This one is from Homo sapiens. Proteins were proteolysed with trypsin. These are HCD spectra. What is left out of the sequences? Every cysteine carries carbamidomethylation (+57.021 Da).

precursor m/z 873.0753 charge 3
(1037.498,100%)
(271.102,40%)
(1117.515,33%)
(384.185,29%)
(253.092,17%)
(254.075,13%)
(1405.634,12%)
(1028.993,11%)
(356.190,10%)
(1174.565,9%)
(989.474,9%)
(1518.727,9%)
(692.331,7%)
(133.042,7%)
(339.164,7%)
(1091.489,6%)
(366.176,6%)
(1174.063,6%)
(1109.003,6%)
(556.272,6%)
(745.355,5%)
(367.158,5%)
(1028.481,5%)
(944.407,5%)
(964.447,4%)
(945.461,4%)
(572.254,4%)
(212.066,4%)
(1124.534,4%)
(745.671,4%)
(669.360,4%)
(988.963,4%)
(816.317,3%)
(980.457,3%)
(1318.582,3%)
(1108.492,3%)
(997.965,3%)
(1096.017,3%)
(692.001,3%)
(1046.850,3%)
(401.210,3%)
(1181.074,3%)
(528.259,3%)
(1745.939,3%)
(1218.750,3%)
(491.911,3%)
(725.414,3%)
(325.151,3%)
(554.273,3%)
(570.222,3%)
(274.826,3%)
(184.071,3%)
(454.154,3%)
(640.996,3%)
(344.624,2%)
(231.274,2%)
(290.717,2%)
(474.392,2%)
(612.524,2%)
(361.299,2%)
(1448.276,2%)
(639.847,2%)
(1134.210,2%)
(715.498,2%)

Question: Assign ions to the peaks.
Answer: y4 at 572.254 | y6 +ED at 816.317 | y7 +K at 944.407 | y8 +F at 1091.489 | y11 +SNL at 1405.634 | y12 +I at 1518.727 | y16++ at 945.461 | y17++ +S at 988.963 | y18++ +P at 1037.498 | y19++ +C at 1117.515 | y20++ +L at 1174.063 | b2 +(ac)-NN at 271.102 | b3 +L at 384.185 | y17-NH3++ at 980.457 | y18-H2O++ at 1028.481 | y18-NH3++ at 1028.993 | y19-H2O++ at 1108.492 | y19-NH3++ at 1109.003 | b2-H2O at 253.092 | b2-NH3 at 254.075 | b3-H2O at 366.176 | b3-NH3 at 367.158 | a3 at 356.190 | internal-PSGSNI at 556.272 | immonium C(cam) at 133.042 | y20++ M+1 at 1174.565

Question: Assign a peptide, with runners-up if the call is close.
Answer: (ac)-NNLCPSGSNIISNLFKEDCHQK
Assignment confidence: almost certain
Alternative assignments: -

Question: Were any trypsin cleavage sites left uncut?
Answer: 1, namely after K16.

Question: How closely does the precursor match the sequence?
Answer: Expected m/z 873.0760; deviation -0.8 ppm.

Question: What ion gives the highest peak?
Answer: m/z 1037.498 is assigned as y18++, that is, the last 18 residues (PSGSNIISNLFKEDCHQK), charge 2+.

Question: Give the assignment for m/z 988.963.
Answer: m/z 988.963 is due to y17++, that is, the last 17 residues (SGSNIISNLFKEDCHQK), charge 2+.